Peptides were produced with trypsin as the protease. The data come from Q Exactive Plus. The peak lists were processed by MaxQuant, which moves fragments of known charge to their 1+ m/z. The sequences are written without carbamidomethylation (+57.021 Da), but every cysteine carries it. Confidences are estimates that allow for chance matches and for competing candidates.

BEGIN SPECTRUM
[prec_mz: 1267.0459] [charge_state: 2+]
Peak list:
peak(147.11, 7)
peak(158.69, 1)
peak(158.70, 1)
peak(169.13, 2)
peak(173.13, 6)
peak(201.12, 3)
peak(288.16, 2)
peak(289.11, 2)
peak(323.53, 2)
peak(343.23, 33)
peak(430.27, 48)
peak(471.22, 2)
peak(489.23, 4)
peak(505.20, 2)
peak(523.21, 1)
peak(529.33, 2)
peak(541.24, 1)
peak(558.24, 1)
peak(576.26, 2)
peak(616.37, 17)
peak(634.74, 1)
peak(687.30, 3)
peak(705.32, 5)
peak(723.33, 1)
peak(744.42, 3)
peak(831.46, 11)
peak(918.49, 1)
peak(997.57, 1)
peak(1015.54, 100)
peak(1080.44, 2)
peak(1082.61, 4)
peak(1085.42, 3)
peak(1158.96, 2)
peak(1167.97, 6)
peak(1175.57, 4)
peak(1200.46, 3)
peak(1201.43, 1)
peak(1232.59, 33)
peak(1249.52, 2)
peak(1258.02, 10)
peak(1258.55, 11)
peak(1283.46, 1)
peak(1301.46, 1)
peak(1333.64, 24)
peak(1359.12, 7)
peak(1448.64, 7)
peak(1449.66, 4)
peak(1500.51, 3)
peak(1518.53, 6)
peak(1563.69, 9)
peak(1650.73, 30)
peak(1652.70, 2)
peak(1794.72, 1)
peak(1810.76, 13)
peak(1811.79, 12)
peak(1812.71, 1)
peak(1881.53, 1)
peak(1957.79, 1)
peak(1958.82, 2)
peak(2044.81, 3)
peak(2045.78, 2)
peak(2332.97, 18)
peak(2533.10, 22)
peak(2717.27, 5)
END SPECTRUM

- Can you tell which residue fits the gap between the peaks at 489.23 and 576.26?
  The step is 87.03; serine (S) has residue mass 87.03 and matches it.

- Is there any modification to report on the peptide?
  Negative.

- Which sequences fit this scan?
  TVSSNSFCSDDTGCPSSQSVSPVK (confidence 0.99)

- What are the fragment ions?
  y10 (1015.54) | y4 (430.27) | y3 (343.23) | y12 (1232.59) | y16 (1650.73) | y13 (1333.64) | y22 (2332.97) | y6 (616.37) | y17 (1810.76) | y8 (831.46) | y15 (1563.69) | y1 (147.11) | a2 (173.13) | b14 (1518.53) | b7-H2O (705.32) | b5 (489.23) | y11 (1175.57) | b2 (201.12) | b11 (1200.46) | y7 (744.42) | b10 (1085.42) | b5-H2O (471.22) | b6 (576.26) | y5 (529.33) | b3 (288.16) | internal-SSN (289.11) | b7 (723.33) | y9 (918.49) | b6-H2O (558.24)

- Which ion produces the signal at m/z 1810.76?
  Identity of m/z 1810.76: y17 - the last 17 residues (CSDDTGCPSSQSVSPVK), charge 1+.

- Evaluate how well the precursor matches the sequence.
  The theoretical m/z is 1267.0445, which gives an error of +1.1 ppm.

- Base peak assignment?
  m/z 1015.54, ion y10, the last 10 residues (PSSQSVSPVK), charge 1+.